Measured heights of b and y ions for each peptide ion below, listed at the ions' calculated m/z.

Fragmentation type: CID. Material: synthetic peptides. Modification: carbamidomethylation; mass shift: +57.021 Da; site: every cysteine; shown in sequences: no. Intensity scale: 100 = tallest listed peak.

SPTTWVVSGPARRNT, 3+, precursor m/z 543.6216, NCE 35
m_z = 185.09, height = 9, label = b2; m_z = 234.11, height = 1, label = y2; m_z = 286.14, height = 3, label = b3; m_z = 309.18, height = 1, label = y5^2; m_z = 357.70, height = 2, label = y6^2
m_z = 386.21, height = 11, label = y7^2; m_z = 387.19, height = 5, label = b4; m_z = 390.21, height = 1, label = y3; m_z = 429.73, height = 11, label = y8^2; m_z = 479.26, height = 32, label = y9^2
m_z = 528.80, height = 39, label = y10^2; m_z = 573.27, height = 4, label = b5; m_z = 620.33, height = 1, label = b12^2; m_z = 621.84, height = 69, label = y11^2; m_z = 672.34, height = 75, label = b6
m_z = 672.36, height = 75, label = y12^2; m_z = 698.38, height = 9, label = b13^2; m_z = 714.40, height = 47, label = y6; m_z = 722.89, height = 100, label = y13^2; m_z = 755.40, height = 2, label = b14^2
m_z = 771.40, height = 11, label = b7; m_z = 771.41, height = 11, label = y14^2; m_z = 771.42, height = 11, label = y7; m_z = 858.44, height = 1, label = b8; m_z = 858.45, height = 1, label = y8
m_z = 1012.51, height = 1, label = b10

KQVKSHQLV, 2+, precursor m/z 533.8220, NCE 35
m_z = 231.17, height = 6, label = y2; m_z = 257.16, height = 3, label = b2; m_z = 286.18, height = 2, label = b5^2; m_z = 292.16, height = 1, label = y5^2; m_z = 354.71, height = 4, label = b6^2
m_z = 356.21, height = 9, label = y6^2; m_z = 356.23, height = 9, label = b3; m_z = 359.23, height = 7, label = y3; m_z = 418.74, height = 19, label = b7^2; m_z = 469.77, height = 29, label = y8^2
m_z = 475.28, height = 100, label = b8^2; m_z = 484.32, height = 39, label = b4; m_z = 496.29, height = 15, label = y4; m_z = 571.36, height = 2, label = b5; m_z = 583.32, height = 10, label = y5
m_z = 708.42, height = 17, label = b6; m_z = 711.41, height = 14, label = y6; m_z = 810.48, height = 21, label = y7; m_z = 836.47, height = 8, label = b7; m_z = 938.54, height = 16, label = y8
m_z = 949.56, height = 3, label = b8

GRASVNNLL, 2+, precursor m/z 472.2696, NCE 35
m_z = 132.10, height = 1, label = y1; m_z = 186.60, height = 1, label = b4^2; m_z = 214.13, height = 1, label = b2; m_z = 236.14, height = 1, label = b5^2; m_z = 245.19, height = 3, label = y2
m_z = 285.17, height = 1, label = b3; m_z = 293.16, height = 1, label = b6^2; m_z = 350.18, height = 6, label = b7^2; m_z = 359.23, height = 1, label = y3; m_z = 372.20, height = 1, label = b4
m_z = 406.72, height = 100, label = b8^2; m_z = 471.27, height = 1, label = b5; m_z = 473.27, height = 1, label = y4; m_z = 572.34, height = 1, label = y5; m_z = 585.31, height = 3, label = b6
m_z = 659.37, height = 1, label = y6; m_z = 699.35, height = 11, label = b7; m_z = 730.41, height = 1, label = y7; m_z = 812.44, height = 9, label = b8

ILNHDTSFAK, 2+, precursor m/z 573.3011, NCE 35
m_z = 218.15, height = 4, label = y2; m_z = 227.18, height = 7, label = b2; m_z = 277.15, height = 1, label = y5^2; m_z = 297.16, height = 1, label = b5^2; m_z = 341.22, height = 3, label = b3
m_z = 365.22, height = 4, label = y3; m_z = 403.20, height = 14, label = y7^2; m_z = 452.25, height = 10, label = y4; m_z = 460.22, height = 100, label = y8^2; m_z = 464.73, height = 1, label = b8^2
m_z = 478.28, height = 4, label = b4; m_z = 500.25, height = 1, label = b9^2; m_z = 516.76, height = 47, label = y9^2; m_z = 553.30, height = 24, label = y5; m_z = 593.30, height = 14, label = b5
m_z = 668.33, height = 29, label = y6; m_z = 694.35, height = 3, label = b6; m_z = 781.38, height = 3, label = b7; m_z = 805.38, height = 36, label = y7; m_z = 919.43, height = 54, label = y8
m_z = 928.45, height = 8, label = b8; m_z = 999.49, height = 17, label = b9; m_z = 1032.51, height = 3, label = y9

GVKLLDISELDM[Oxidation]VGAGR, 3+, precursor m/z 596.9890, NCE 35
m_z = 175.12, height = 5, label = y1; m_z = 230.14, height = 2, label = y5^2; m_z = 232.14, height = 17, label = y2; m_z = 256.18, height = 3, label = b5^2; m_z = 285.19, height = 4, label = b3
m_z = 303.18, height = 21, label = y3; m_z = 360.20, height = 100, label = y4; m_z = 361.17, height = 30, label = y7^2; m_z = 370.24, height = 9, label = b7^2; m_z = 398.28, height = 5, label = b4
m_z = 413.76, height = 7, label = b8^2; m_z = 417.71, height = 22, label = y8^2; m_z = 459.27, height = 41, label = y5; m_z = 478.28, height = 16, label = b9^2; m_z = 482.23, height = 16, label = y9^2
m_z = 511.36, height = 28, label = b5; m_z = 525.75, height = 52, label = y10^2; m_z = 534.82, height = 23, label = b10^2; m_z = 606.30, height = 16, label = y6; m_z = 626.39, height = 15, label = b6
m_z = 665.85, height = 16, label = b12^2; m_z = 696.35, height = 8, label = y13^2; m_z = 715.38, height = 66, label = b13^2; m_z = 721.33, height = 54, label = y7; m_z = 739.47, height = 37, label = b7
m_z = 743.89, height = 30, label = b14^2; m_z = 779.41, height = 40, label = b15^2; m_z = 807.92, height = 14, label = b16^2; m_z = 816.93, height = 26, label = y15^2; m_z = 826.50, height = 11, label = b8
m_z = 834.41, height = 46, label = y8; m_z = 866.47, height = 6, label = y16^2; m_z = 955.55, height = 26, label = b9; m_z = 963.46, height = 4, label = y9; m_z = 1050.49, height = 5, label = y10
m_z = 1068.63, height = 3, label = b10; m_z = 1163.57, height = 1, label = y11; m_z = 1183.66, height = 3, label = b11; m_z = 1278.60, height = 1, label = y12; m_z = 1429.76, height = 1, label = b13

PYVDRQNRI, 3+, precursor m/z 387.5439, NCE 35
m_z = 132.10, height = 1, label = y1; m_z = 201.63, height = 1, label = y3^2; m_z = 261.12, height = 6, label = b2; m_z = 288.20, height = 1, label = y2; m_z = 316.16, height = 1, label = b5^2
m_z = 343.71, height = 14, label = y5^2; m_z = 360.19, height = 1, label = b3; m_z = 380.19, height = 1, label = b6^2; m_z = 437.21, height = 1, label = b7^2; m_z = 450.75, height = 84, label = y7^2
m_z = 515.26, height = 1, label = b8^2; m_z = 530.30, height = 1, label = y4; m_z = 532.29, height = 100, label = y8^2; m_z = 631.32, height = 1, label = b5; m_z = 686.41, height = 1, label = y5
m_z = 759.38, height = 1, label = b6; m_z = 801.43, height = 1, label = y6; m_z = 873.42, height = 1, label = b7

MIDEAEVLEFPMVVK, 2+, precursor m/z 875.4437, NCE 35
m_z = 245.13, height = 1, label = b2; m_z = 246.18, height = 1, label = y2; m_z = 345.25, height = 5, label = y3; m_z = 360.16, height = 3, label = b3; m_z = 425.23, height = 1, label = y7^2
m_z = 476.29, height = 2, label = y4; m_z = 489.20, height = 4, label = b4; m_z = 531.31, height = 1, label = y9^2; m_z = 560.24, height = 7, label = b5; m_z = 573.34, height = 61, label = y5
m_z = 631.35, height = 1, label = y11^2; m_z = 689.28, height = 15, label = b6; m_z = 720.41, height = 94, label = y6; m_z = 753.38, height = 3, label = y13^2; m_z = 788.35, height = 54, label = b7
m_z = 809.92, height = 1, label = y14^2; m_z = 849.45, height = 89, label = y7; m_z = 901.43, height = 27, label = b8; m_z = 962.54, height = 100, label = y8; m_z = 1030.48, height = 51, label = b9
m_z = 1061.61, height = 38, label = y9; m_z = 1177.54, height = 44, label = b10; m_z = 1190.65, height = 27, label = y10; m_z = 1261.69, height = 12, label = y11; m_z = 1274.60, height = 2, label = b11
m_z = 1390.73, height = 3, label = y12; m_z = 1405.64, height = 5, label = b12; m_z = 1504.71, height = 20, label = b13; m_z = 1505.76, height = 24, label = y13; m_z = 1603.77, height = 14, label = b14
m_z = 1618.84, height = 1, label = y14

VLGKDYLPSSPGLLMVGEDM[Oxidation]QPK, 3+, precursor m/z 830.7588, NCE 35
m_z = 244.17, height = 4, label = y2; m_z = 257.16, height = 1, label = b5^2; m_z = 260.13, height = 1, label = y4^2; m_z = 270.18, height = 1, label = b3; m_z = 338.69, height = 1, label = b6^2
m_z = 372.22, height = 4, label = y3; m_z = 382.17, height = 1, label = y6^2; m_z = 395.23, height = 1, label = b7^2; m_z = 398.28, height = 2, label = b4; m_z = 460.21, height = 3, label = y8^2
m_z = 487.27, height = 1, label = b9^2; m_z = 513.30, height = 3, label = b5; m_z = 519.26, height = 4, label = y4; m_z = 579.31, height = 3, label = b11^2; m_z = 582.28, height = 3, label = y10^2
m_z = 634.29, height = 7, label = y5; m_z = 638.82, height = 4, label = y11^2; m_z = 664.37, height = 6, label = b13^2; m_z = 667.33, height = 3, label = y12^2; m_z = 676.37, height = 6, label = b6
m_z = 715.85, height = 34, label = y13^2; m_z = 720.91, height = 6, label = b14^2; m_z = 759.37, height = 15, label = y14^2; m_z = 763.33, height = 22, label = y6; m_z = 786.43, height = 21, label = b15^2
m_z = 789.45, height = 36, label = b7; m_z = 802.89, height = 100, label = y15^2; m_z = 820.35, height = 50, label = y7; m_z = 851.41, height = 28, label = y16^2; m_z = 864.47, height = 12, label = b17^2
m_z = 886.50, height = 2, label = b8; m_z = 919.42, height = 20, label = y8; m_z = 928.99, height = 8, label = b18^2; m_z = 973.54, height = 6, label = b9; m_z = 986.51, height = 3, label = b19^2
m_z = 989.49, height = 4, label = y18^2; m_z = 1047.00, height = 3, label = y19^2; m_z = 1050.46, height = 19, label = y9; m_z = 1060.03, height = 5, label = b20^2; m_z = 1060.57, height = 21, label = b10
m_z = 1124.06, height = 32, label = b21^2; m_z = 1139.56, height = 3, label = y21^2; m_z = 1157.62, height = 1, label = b11; m_z = 1163.54, height = 7, label = y10; m_z = 1172.58, height = 4, label = b22^2
m_z = 1214.64, height = 1, label = b12; m_z = 1276.63, height = 3, label = y11; m_z = 1327.73, height = 3, label = b13; m_z = 1333.65, height = 2, label = y12; m_z = 1430.70, height = 2, label = y13
m_z = 1440.81, height = 1, label = b14; m_z = 1517.73, height = 1, label = y14; m_z = 1571.85, height = 1, label = b15; m_z = 1604.77, height = 1, label = y15; m_z = 1670.92, height = 1, label = b16
m_z = 1727.94, height = 1, label = b17; m_z = 1977.97, height = 1, label = y18

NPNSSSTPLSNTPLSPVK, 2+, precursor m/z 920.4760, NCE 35
m_z = 326.15, height = 1, label = b3; m_z = 343.23, height = 9, label = y3; m_z = 413.18, height = 3, label = b4; m_z = 430.27, height = 6, label = y4; m_z = 500.21, height = 3, label = b5
m_z = 543.35, height = 1, label = y5; m_z = 576.83, height = 1, label = y11^2; m_z = 587.24, height = 2, label = b6; m_z = 627.36, height = 1, label = y12^2; m_z = 640.40, height = 20, label = y6
m_z = 688.29, height = 12, label = b7; m_z = 714.39, height = 1, label = y14^2; m_z = 741.45, height = 8, label = y7; m_z = 757.91, height = 2, label = y15^2; m_z = 785.34, height = 1, label = b8
m_z = 814.93, height = 9, label = y16^2; m_z = 855.49, height = 7, label = y8; m_z = 863.45, height = 28, label = y17^2; m_z = 898.43, height = 4, label = b9; m_z = 942.53, height = 14, label = y9
m_z = 985.46, height = 2, label = b10; m_z = 1055.61, height = 2, label = y10; m_z = 1099.50, height = 2, label = b11; m_z = 1152.66, height = 100, label = y11; m_z = 1200.55, height = 9, label = b12
m_z = 1253.71, height = 18, label = y12; m_z = 1297.60, height = 1, label = b13; m_z = 1340.74, height = 14, label = y13; m_z = 1410.69, height = 5, label = b14; m_z = 1427.77, height = 13, label = y14
m_z = 1497.72, height = 6, label = b15; m_z = 1514.81, height = 21, label = y15; m_z = 1594.77, height = 1, label = b16; m_z = 1628.85, height = 2, label = y16; m_z = 1693.84, height = 2, label = b17

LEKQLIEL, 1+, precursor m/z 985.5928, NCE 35
m_z = 371.23, height = 3, label = b3; m_z = 374.23, height = 1, label = y3; m_z = 487.31, height = 1, label = y4; m_z = 499.29, height = 15, label = b4; m_z = 612.37, height = 35, label = b5
m_z = 615.37, height = 6, label = y5; m_z = 725.46, height = 100, label = b6; m_z = 743.47, height = 21, label = y6; m_z = 854.50, height = 71, label = b7; m_z = 872.51, height = 3, label = y7